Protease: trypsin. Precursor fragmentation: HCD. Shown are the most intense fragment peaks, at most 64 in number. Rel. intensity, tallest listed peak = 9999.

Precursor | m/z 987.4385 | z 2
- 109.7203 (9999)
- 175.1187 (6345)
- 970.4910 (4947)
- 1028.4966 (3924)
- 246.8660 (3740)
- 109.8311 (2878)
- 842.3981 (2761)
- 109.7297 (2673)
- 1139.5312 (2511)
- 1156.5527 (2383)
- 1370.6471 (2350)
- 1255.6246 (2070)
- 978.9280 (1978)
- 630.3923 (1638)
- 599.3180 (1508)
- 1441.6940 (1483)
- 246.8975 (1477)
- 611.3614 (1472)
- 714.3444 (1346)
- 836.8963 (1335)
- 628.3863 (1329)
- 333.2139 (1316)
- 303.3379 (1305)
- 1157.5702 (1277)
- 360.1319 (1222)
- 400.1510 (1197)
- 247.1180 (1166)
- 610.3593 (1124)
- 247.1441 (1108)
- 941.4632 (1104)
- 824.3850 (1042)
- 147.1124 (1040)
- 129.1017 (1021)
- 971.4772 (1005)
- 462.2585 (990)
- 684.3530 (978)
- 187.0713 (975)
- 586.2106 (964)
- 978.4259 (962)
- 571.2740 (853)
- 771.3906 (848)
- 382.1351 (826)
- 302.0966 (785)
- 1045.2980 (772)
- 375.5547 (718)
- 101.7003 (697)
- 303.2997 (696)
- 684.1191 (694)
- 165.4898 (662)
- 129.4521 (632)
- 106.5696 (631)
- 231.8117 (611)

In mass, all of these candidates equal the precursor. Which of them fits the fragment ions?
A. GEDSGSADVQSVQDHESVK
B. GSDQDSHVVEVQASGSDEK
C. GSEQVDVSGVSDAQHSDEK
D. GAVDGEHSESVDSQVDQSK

Pick A, GEDSGSADVQSVQDHESVK.

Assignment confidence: 99%
Peak identities: 129.1017 = y1-H2O, 147.1124 = y1, 187.0713 = b2, 302.0966 = b3, 333.2139 = y3, 382.1351 = internal DHE, 462.2585 = y4, 586.2106 = b7-H2O, 599.3180 = y5, 714.3444 = y6, 824.3850 = y7-H2O, 836.8963 = y16++, 842.3981 = y7, 941.4632 = y8, 978.4259 = p-H2O++, 978.9280 = p-NH3++, 1028.4966 = y9, 1139.5312 = y10-NH3, 1156.5527 = y10, 1255.6246 = y11, 1370.6471 = y12, 1441.6940 = y13